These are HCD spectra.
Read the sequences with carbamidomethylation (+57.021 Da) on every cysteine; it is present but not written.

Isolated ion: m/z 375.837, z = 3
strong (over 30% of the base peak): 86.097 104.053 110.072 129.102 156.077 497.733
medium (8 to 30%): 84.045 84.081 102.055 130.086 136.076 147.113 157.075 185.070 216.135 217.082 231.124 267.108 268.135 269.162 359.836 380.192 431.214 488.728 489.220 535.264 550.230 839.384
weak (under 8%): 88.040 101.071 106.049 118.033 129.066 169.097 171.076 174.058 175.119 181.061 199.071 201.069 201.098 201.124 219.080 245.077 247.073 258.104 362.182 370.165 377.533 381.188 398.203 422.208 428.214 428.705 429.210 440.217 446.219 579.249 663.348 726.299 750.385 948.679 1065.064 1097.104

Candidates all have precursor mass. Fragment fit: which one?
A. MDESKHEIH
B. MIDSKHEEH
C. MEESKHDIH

Option A. b and y ions with a match: 10 for A, 2 for B and 3 for C.

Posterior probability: 99%
Interpreted peaks: 84.045 = Imm-E-H2O, 84.081 = Imm-K-NH3, 86.097 = Imm-L/I, 88.040 = Imm-D, 102.055 = Imm-E, 104.053 = Imm-M, 110.072 = Imm-H, 156.077 = y1, 199.071 = int(ES-H2O), 216.135 = int(SK), 217.082 = int(ES), 219.080 = a2, 245.077 = int(DE), 247.073 = b2, 267.108 = int(HE), 268.135 = y4^2+, 269.162 = y2, 370.165 = parent-NH3^3+, 380.192 = y3-H2O, 398.203 = y3, 431.214 = y7-H2O^2+, 440.217 = y7^2+, 488.728 = y8-H2O^2+, 489.220 = y8-NH3^2+, 497.733 = y8^2+, 535.264 = y4, 663.348 = y5, 750.385 = y6